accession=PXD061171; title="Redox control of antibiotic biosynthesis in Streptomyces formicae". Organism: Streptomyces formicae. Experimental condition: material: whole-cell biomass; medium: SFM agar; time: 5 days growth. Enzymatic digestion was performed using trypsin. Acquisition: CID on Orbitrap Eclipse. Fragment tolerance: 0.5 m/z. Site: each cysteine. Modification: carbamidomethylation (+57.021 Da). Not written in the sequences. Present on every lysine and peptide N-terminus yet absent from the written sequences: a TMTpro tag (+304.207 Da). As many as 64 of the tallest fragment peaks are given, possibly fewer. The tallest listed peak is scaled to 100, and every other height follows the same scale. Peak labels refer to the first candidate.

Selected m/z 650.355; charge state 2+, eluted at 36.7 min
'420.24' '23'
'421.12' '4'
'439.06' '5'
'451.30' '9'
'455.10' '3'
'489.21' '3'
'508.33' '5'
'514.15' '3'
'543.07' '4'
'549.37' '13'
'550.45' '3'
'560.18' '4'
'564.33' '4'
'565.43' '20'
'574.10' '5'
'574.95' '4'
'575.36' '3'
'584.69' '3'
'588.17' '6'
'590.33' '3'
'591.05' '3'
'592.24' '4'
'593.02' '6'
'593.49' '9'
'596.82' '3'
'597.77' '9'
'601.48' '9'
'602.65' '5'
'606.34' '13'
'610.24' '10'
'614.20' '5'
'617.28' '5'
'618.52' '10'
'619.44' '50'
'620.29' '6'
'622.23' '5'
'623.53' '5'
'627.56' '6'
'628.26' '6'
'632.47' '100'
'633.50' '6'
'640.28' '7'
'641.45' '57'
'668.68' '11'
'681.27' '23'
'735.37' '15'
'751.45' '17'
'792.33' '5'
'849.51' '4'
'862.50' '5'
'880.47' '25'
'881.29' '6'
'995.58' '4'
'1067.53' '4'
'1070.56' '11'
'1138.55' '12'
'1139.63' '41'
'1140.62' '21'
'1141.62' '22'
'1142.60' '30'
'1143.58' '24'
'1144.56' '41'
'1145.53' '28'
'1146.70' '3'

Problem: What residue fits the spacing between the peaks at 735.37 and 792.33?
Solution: The gap amounts to 56.96; the matching residue is glycine (G) at residue mass 57.02.

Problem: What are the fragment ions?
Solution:
420.24 → b1
421.12 → b1 13C
451.30 → y1
508.33 → y2
549.37 → b2
550.45 → b2 13C
565.43 → y3
606.34 → b3
641.45 → prec-H2O++
735.37 → b4
751.45 → y5
792.33 → b5
849.51 → b6
862.50 → y6-H2O
880.47 → y6
881.29 → y6 13C

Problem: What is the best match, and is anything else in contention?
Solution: DEGEGGK
Posterior probability: 99%
Alternative assignments: none in contention